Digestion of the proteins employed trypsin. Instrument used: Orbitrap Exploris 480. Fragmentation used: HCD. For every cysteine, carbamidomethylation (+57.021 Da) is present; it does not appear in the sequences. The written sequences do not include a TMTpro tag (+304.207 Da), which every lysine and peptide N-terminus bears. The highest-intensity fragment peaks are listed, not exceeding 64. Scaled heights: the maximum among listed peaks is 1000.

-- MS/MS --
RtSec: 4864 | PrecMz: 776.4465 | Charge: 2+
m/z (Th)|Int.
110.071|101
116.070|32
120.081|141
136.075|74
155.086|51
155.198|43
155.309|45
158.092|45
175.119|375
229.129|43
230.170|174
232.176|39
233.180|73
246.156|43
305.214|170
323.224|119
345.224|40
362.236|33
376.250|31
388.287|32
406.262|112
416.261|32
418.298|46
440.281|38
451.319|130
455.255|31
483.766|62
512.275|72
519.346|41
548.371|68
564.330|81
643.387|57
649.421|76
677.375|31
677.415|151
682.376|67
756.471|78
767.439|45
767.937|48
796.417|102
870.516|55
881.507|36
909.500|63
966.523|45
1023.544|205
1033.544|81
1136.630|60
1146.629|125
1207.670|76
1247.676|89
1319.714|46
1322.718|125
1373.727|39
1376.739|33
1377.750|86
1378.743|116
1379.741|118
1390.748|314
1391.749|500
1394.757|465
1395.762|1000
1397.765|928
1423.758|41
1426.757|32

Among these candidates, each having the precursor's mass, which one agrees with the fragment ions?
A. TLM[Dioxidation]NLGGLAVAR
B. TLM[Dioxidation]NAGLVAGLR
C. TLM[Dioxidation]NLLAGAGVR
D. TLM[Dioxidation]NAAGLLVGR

Candidate A. Totals of matched b and y ions: 18 for A, 14 for B, 12 for C and 10 for D.

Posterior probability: 0.90
Peak annotations: 158.092 = y1-NH3 | 175.119 = y1 | 229.129 = y2-NH3 | 246.156 = y2 | 305.214 = whole tag | 345.224 = y3 | 406.262 = b1 | 416.261 = y4 | 519.346 = b2 | 643.387 = y7 | 682.376 = b3 | 756.471 = y8 | 767.439 = p-H2O++ | 767.937 = p-NH3++ | 796.417 = b4 | 870.516 = y9 | 881.507 = a5 | 909.500 = b5 | 966.523 = b6 | 1023.544 = b7 | 1033.544 = y10 | 1136.630 = b8 | 1146.629 = y11 | 1207.670 = b9